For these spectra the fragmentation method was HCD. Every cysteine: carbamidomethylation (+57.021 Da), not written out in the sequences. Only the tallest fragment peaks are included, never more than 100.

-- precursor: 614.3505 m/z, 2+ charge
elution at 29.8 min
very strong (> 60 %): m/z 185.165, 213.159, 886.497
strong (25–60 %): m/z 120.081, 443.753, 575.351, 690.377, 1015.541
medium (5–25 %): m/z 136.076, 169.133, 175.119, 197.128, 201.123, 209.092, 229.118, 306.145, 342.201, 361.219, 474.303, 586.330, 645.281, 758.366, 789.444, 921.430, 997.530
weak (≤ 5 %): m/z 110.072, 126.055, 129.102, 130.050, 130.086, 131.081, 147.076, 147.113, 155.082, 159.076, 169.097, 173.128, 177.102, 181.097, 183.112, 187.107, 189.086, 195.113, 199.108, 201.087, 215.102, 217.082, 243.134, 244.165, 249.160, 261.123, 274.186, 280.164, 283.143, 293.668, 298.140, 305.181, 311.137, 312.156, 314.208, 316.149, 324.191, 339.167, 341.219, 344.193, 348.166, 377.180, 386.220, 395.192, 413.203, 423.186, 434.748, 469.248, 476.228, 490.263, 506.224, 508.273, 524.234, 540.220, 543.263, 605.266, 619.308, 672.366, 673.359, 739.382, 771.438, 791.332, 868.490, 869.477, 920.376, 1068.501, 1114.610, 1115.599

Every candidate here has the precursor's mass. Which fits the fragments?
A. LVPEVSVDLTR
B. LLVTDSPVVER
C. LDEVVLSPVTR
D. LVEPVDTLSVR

Option D. Matched b and y fragment ions: 7 for A, 2 for B, 4 for C and 14 for D.

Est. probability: 99%
Assignments:
m/z 175.119: y1
m/z 274.186: y2
m/z 361.219: y3
m/z 474.303: y4
m/z 575.351: y5
m/z 690.377: y6
m/z 789.444: y7
m/z 886.497: y8
m/z 443.753: y8++
m/z 1015.541: y9
m/z 508.273: y9++
m/z 1114.610: y10
m/z 213.159: b2
m/z 342.201: b3
m/z 344.193: y3-NH3
m/z 672.366: y6-H2O
m/z 771.438: y7-H2O
m/z 386.220: y7-H2O++
m/z 868.490: y8-H2O
m/z 869.477: y8-NH3
m/z 434.748: y8-H2O++
m/z 997.530: y9-H2O
m/z 324.191: b3-H2O
m/z 185.165: a2
m/z 314.208: a3
m/z 169.097: int SV-H2O
m/z 169.133: int PV-CO
m/z 173.128: int LS-CO
m/z 183.112: int LS-H2O
m/z 187.107: int SV
m/z 189.086: int DT-CO
m/z 197.128: int PV
m/z 201.123: int LS
m/z 215.102: int VD
m/z 217.082: int DT
m/z 229.118: int VE
m/z 298.140: int VDT-H2O
m/z 312.156: int PVD
m/z 316.149: int VDT
m/z 413.203: int PVDT